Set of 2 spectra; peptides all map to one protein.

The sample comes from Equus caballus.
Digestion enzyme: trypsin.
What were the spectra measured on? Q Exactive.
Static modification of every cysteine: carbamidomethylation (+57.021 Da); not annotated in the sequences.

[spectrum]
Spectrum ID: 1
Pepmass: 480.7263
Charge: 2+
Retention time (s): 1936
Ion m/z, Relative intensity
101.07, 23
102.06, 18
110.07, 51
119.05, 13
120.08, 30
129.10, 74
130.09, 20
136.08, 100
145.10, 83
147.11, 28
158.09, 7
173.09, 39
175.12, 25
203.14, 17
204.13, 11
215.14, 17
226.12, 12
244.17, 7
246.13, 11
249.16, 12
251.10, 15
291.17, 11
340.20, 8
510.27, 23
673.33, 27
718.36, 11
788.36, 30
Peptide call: TADYSTFR
Conf.: 0.99
Peak identities: immonium Y (136.08), a2 (145.10), b2 (173.09), immonium F (120.08), y6 (788.36), y5 (673.33), y1 (175.12), y4 (510.27), internal YS (251.10), y1-NH3 (158.09)

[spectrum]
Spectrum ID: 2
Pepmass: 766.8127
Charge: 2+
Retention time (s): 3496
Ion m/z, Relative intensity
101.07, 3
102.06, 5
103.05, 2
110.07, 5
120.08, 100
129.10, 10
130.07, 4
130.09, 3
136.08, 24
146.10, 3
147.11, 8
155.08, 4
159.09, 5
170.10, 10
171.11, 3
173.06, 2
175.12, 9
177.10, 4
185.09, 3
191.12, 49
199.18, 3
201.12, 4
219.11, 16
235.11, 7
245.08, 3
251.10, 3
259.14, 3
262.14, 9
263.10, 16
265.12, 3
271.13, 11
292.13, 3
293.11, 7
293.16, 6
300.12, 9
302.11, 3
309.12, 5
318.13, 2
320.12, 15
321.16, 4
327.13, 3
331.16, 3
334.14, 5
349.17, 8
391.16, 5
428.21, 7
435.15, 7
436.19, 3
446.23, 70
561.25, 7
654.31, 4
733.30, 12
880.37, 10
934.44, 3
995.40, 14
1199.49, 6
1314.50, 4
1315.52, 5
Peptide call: AFDGFDFGDDPSDK
Conf.: 0.99
Peak identities: immonium F (120.08), y4 (446.23), a2 (191.12), internal FD (263.10), b2 (219.11), internal FDG (320.12), y9 (995.40), y7 (733.30), y8 (880.37), y1-H2O (129.10), internal DPS (300.12), y2 (262.14), y3 (349.17), y1 (147.11), y4-H2O (428.21), internal DGFD (435.15), internal FD-CO (235.11), y5 (561.25), y11 (1199.49), b3 (334.14), b4 (391.16), y12 isotope (1315.52), y12 (1314.50), y1-NH3 (130.09), y3-H2O (331.16), internal PS (185.09), internal DG (173.06)

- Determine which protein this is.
  Fibrinogen gamma chain (FGG, F6W2Y1).

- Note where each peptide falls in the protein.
  TADYSTFR (292-299), AFDGFDFGDDPSDK (322-335).

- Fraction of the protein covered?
  They cover 5% of the protein, 22 of its 444 residues.